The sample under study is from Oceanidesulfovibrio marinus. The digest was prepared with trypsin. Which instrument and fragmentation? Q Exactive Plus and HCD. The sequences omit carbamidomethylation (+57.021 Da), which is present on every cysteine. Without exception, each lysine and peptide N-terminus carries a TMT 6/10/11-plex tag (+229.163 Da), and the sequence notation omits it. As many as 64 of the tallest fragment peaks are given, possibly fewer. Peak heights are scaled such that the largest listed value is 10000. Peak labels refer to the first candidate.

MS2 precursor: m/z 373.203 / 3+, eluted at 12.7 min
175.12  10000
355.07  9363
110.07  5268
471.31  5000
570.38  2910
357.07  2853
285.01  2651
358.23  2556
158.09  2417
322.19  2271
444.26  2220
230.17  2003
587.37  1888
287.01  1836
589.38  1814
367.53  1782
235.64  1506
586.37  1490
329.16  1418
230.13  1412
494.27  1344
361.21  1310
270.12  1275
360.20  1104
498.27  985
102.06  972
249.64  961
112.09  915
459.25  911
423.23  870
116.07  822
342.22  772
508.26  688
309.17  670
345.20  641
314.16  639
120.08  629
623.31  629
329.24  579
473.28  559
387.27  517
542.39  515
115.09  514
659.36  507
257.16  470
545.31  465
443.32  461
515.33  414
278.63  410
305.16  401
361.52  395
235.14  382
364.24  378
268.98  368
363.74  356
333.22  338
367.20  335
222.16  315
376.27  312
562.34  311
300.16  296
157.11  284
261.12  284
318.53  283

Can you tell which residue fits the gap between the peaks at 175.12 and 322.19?
It works out to 147.07, which fits phenylalanine (F) (residue mass 147.07).

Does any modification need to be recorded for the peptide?
Negative.

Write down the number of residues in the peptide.
Peptide length = 7 residues.

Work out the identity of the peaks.
- y1 +R, 175.12
- y2 +F, 322.19
- y3 +H, 459.25
- y3++, 230.13
- b1 +V, 329.24
- b2 +D, 444.26
- b3 +T, 545.31
- b4 +N, 659.36
- y1-H2O, 157.11
- y1-NH3, 158.09
- y2-NH3, 305.16
- y4-NH3++, 278.63
- y5-NH3++, 329.16
- parent-H2O+++, 367.20
- parent-NH3+++, 367.53
- imm H, 110.07
- imm R-NH3, 112.09
- imm F, 120.08
- tag ion, 230.17

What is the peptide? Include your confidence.
VDTNHFR, firm, 99%

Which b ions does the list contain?
b1, b2, b3 and b4.

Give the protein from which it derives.
Uncharacterized protein (DQK91_16125, A0A6P1ZEM2), residues 44 to 50.

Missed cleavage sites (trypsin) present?
Missed sites: 0.